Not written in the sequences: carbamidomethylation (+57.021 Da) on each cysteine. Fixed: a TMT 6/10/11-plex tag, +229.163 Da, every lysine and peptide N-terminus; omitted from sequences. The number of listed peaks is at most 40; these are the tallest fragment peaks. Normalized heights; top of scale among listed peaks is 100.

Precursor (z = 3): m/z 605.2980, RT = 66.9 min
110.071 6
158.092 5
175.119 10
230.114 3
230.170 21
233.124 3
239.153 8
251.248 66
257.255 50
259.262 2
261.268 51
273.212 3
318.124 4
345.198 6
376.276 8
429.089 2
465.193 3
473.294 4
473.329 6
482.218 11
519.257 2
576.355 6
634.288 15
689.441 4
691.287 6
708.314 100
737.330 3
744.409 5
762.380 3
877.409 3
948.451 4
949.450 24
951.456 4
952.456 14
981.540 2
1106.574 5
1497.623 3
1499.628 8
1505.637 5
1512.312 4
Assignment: DSSDKDPEFCR (very high)
Mods: only the fixed ones; Elemental formula: C70[13C]8H122N18[15N]2O27S; Error: +0.2 ppm; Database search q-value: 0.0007
Fragment annotation:
- y1-NH3, 158.092
- y1, 175.119
- intact tag, 230.170
- y2-NH3, 318.124
- b1, 345.198
- y3-NH3, 465.193
- y3, 482.218
- b3, 519.257
- b4, 634.288
- y5-NH3, 691.287
- y5, 708.314
- b6, 1106.574

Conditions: The analysed material came from Mytilus galloprovincialis. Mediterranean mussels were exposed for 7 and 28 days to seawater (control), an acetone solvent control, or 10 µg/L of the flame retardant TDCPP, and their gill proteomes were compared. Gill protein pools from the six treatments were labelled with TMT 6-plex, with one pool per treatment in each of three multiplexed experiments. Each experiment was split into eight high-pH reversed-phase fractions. The sample: run type: fraction series; material: gills; mixed conditions: control, solvent control (acetone) and TDCPP 10 µg/L at 7 and 28 days; extract: high pH reversed-phase peptide fraction; fraction: fraction 1. Enzymatic digestion was performed using trypsin. Data acquired on LTQ Orbitrap Elite.